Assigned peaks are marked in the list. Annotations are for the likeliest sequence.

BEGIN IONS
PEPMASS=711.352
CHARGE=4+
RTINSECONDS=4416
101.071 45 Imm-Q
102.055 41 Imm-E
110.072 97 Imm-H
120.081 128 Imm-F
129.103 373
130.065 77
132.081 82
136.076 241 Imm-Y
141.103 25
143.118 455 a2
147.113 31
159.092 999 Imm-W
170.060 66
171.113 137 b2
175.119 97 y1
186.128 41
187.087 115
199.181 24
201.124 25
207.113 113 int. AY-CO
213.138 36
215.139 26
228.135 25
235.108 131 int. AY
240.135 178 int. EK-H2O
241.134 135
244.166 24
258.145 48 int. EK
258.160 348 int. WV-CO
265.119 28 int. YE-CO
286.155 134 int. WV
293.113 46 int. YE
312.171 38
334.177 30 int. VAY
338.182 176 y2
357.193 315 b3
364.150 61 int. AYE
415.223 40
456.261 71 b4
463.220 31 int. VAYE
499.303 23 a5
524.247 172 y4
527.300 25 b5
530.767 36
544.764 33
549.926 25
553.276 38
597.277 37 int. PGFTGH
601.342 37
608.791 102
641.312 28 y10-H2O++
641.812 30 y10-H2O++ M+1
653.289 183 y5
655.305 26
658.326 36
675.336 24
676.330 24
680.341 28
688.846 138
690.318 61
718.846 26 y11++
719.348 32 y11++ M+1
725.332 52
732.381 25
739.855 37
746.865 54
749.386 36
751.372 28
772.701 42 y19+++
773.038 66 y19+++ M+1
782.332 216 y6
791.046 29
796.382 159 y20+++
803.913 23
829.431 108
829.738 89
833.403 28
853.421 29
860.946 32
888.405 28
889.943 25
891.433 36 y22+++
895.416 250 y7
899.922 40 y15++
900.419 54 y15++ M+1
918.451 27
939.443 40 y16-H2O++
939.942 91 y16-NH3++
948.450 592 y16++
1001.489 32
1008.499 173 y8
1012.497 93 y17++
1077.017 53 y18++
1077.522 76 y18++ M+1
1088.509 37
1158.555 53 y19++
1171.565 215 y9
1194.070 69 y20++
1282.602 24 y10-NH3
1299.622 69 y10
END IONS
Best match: GIWVAYEKPGFTGHQYLLEEGEYR
Chance of being right: 0.99
Modified residues: none
Molecular formula: C133H188N32O38
Calculated mass: 2841.3762 Da
Backbone bonds with an ion: 18 of 23
Species: Homo sapiens
Residues the ladder does not order: G1-I2, G10-G13, G21-E22

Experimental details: The sample under study is from Homo sapiens. The sample: material: kidney tissue; method: LC-MS/MS, Q Exactive HF. Proteolysis: trypsin. The data were collected using HCD fragmentation.